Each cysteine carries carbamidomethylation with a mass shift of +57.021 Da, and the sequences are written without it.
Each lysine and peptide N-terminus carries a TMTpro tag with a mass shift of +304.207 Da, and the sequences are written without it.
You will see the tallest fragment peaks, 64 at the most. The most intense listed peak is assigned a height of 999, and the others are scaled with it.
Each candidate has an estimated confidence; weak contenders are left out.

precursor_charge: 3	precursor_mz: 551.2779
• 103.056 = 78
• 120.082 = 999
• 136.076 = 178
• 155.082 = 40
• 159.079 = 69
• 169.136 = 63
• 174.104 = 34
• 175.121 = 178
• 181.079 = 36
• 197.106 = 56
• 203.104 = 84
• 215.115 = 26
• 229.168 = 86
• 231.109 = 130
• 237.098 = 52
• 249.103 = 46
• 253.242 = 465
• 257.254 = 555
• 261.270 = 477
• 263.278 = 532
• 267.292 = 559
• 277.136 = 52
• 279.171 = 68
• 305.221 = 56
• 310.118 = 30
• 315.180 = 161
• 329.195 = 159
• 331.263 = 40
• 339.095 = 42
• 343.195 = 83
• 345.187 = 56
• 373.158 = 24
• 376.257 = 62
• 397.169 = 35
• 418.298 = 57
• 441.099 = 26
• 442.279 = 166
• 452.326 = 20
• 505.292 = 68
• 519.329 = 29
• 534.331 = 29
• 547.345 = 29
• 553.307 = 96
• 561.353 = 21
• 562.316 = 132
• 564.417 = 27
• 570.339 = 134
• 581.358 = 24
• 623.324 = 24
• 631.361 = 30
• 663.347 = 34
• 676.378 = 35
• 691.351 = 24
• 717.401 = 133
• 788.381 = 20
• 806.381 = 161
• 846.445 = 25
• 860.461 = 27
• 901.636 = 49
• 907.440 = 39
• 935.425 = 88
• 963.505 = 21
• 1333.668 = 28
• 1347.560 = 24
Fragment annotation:
175.121 → y1 +R
329.195 → y3 +PG
442.279 → y4 +I
570.339 → y5 +Q
717.401 → y6 +F
846.445 → y7 +E
376.257 → b1 +A
505.292 → b2 +E
562.316 → b3 +G
691.351 → b4 +E
806.381 → b5 +D
935.425 → b6 +E
215.115 → y2-17
553.307 → y5-17
788.381 → b5-18
534.331 → a3
120.082 → imm(F)
Shortlist: {"AEGEDEFQIPGR": 0.99}
Share of listed intensity explained: 35%; Backbone bonds with an ion: 10 of 11; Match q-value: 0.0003; Residues whose order the peaks leave open: P10-G11

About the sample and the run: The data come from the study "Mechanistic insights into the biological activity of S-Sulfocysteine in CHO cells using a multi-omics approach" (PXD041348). Taxon: Cricetulus griseus. The sample: run type: fraction series; strain: CHO-K1 GS; material: cells; extract: tryptic peptides, high pH reversed-phase fraction; fraction: fraction 1. Cleaved with trypsin. Data acquired on timsTOF Pro.